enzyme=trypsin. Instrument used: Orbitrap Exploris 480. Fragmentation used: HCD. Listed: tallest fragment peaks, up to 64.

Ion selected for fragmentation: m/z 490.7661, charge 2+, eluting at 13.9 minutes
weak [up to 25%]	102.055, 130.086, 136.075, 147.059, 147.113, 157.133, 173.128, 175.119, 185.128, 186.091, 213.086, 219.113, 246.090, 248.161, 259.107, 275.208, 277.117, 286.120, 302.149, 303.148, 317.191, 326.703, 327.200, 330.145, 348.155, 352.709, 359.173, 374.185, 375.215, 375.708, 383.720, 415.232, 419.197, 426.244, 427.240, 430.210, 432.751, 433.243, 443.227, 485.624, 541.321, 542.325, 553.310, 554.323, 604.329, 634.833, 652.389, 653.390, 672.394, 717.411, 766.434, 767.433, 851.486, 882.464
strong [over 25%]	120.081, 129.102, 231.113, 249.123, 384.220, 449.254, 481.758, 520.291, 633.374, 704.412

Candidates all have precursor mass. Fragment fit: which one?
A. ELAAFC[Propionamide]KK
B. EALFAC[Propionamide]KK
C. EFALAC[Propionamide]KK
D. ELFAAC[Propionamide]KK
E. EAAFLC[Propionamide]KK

C, EFALAC[Propionamide]KK. Matched b and y ions stand at 5 for A, 6 for B, 12 for C, 6 for D and 6 for E.

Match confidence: 90%
Assignments: a1 102.055 | F immonium 120.081 | y1-H2O 129.102 | y1-NH3 130.086 | y1 147.113 | AL-CO internal 157.133 | AL internal 185.128 | FA internal 219.113 | AC[Propionamide] internal 246.090 | a2 249.123 | b2-H2O 259.107 | y2 275.208 | b2 277.117 | C[Propionamide]K internal 303.148 | y5++ 317.191 | b3-H2O 330.145 | b3 348.155 | y6++ 352.709 | LAC[Propionamide] internal 359.173 | AC[Propionamide]K internal 374.185 | y7++ 426.244 | ALAC[Propionamide] internal 430.210 | b4-H2O 443.227 | y3 449.254 | p-H2O++ 481.758 | y4 520.291 | y5 633.374 | y6 704.412 | y7 851.486